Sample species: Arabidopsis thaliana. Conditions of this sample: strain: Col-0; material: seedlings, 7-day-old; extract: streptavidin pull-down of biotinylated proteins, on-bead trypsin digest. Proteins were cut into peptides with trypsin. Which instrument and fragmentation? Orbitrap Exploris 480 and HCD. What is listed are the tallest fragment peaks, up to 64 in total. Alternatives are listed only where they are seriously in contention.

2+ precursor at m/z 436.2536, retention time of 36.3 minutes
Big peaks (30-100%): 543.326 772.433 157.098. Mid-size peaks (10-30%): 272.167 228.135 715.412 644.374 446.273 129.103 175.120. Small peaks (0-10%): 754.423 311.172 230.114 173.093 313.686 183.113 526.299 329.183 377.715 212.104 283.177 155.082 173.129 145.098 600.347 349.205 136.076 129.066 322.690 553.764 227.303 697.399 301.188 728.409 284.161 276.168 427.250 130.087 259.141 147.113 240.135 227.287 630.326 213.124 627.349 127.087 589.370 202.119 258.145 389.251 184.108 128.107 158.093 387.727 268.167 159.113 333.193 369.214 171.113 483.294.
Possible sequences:
  VGATPGLTR (confidence 99%)
Modified residues: none | Mass error: +0.4 ppm | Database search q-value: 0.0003 | Precursor neutral mass: 870.493 Da | Peptide ends: one end was not made by the enzyme | Stretches of unproven order: none
Ion assignments:
* 127.087 = internal-PG-CO
* 129.066 = internal-GA
* 129.103 = a(2)+
* 145.098 = internal-AT-CO
* 155.082 = internal-PG
* 157.098 = b(2)+
* 158.093 = y(1)-NH3+
* 171.113 = internal-GL
* 173.093 = internal-AT
* 175.120 = y(1)+
* 212.104 = internal-GAT-H2O
* 228.135 = b(3)+
* 230.114 = internal-GAT
* 259.141 = y(2)-NH3+
* 268.167 = internal-PGL
* 272.167 = y(5)++
* 276.168 = y(2)+
* 301.188 = a(4)+
* 311.172 = b(4)-H2O+
* 313.686 = y(6)-H2O++
* 322.690 = y(6)++
* 329.183 = b(4)+
* 349.205 = y(7)-H2O++
* 369.214 = internal-TPGL
* 377.715 = y(8)-H2O++
* 389.251 = y(3)+
* 427.250 = p-H2O++
* 446.273 = y(4)+
* 526.299 = y(5)-NH3+
* 543.326 = y(5)+
* 627.349 = y(6)-NH3+
* 644.374 = y(6)+
* 715.412 = y(7)+
* 754.423 = y(8)-H2O+
* 772.433 = y(8)+